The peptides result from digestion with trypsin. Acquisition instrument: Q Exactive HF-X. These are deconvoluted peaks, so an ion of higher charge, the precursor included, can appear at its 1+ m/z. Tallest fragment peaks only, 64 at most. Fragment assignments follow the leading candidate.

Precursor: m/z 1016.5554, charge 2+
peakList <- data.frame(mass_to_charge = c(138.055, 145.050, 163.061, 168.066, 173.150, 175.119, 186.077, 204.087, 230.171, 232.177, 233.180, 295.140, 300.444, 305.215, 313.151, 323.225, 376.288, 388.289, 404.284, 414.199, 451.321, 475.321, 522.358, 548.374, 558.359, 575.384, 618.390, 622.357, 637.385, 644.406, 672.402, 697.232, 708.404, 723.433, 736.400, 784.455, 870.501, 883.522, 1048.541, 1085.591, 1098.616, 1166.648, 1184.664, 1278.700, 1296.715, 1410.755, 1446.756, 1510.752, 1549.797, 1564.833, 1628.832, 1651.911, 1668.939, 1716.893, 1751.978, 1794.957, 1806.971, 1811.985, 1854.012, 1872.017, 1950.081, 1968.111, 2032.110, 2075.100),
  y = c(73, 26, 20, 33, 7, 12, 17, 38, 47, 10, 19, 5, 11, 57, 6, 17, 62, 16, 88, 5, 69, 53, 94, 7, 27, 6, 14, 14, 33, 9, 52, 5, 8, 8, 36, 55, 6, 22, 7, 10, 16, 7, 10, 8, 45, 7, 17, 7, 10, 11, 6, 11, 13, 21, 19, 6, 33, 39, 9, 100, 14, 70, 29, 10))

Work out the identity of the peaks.
| m/z | ion |
|---|---|
| 451.321 | y1 +K[+304.2071] |
| 522.358 | y2 +A |
| 637.385 | y3 +D |
| 784.455 | y4 +F |
| 883.522 | y5 +V |
| 1098.616 | y7 +NT |
| 1296.715 | y9 +PT |
| 1410.755 | y10 +N |
| 1628.832 | y12 +AM[+15.9949] |
| 404.284 | b1 +[+304.2071]-V |
| 475.321 | b2 +A |
| 622.357 | b3 +M[+15.9949] |
| 736.400 | b4 +N |
| 1048.541 | b7 +PTN |
| 1510.752 | b11 |
| 1278.700 | y9-H2O |
| 1564.833 | y12-CH4SO |
| 558.359 | b3-CH4SO |
| 672.402 | b4-CH4SO |
| 870.501 | b6-CH4SO |
| 1085.591 | b8-CH4SO |
| 1184.664 | b9-CH4SO |
| 1446.756 | b11-CH4SO |
| 376.288 | a1 |
| 708.404 | a4 |
| 2032.110 | p |
| 295.140 | internal-NPT-H2O |
| 313.151 | internal-NPT |
| 414.199 | internal-PTNT |
| 305.215 | whole tag |

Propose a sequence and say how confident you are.
1. [+304.2071]-VAM[+15.9949]NPTNTVFDAK[+304.2071] (confidence 99%)

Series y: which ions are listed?
y1, y2, y3, y4, y5, y7, y9, y10 and y12.

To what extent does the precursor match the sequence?
A theoretical m/z of 1016.5551 puts the error at +0.3 ppm.

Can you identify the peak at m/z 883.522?
The annotation at m/z 883.522 is y5, which stands for the last 5 residues (VFDAK), charge 1+.

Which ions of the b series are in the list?
b1, b2, b3, b4, b7 and b11.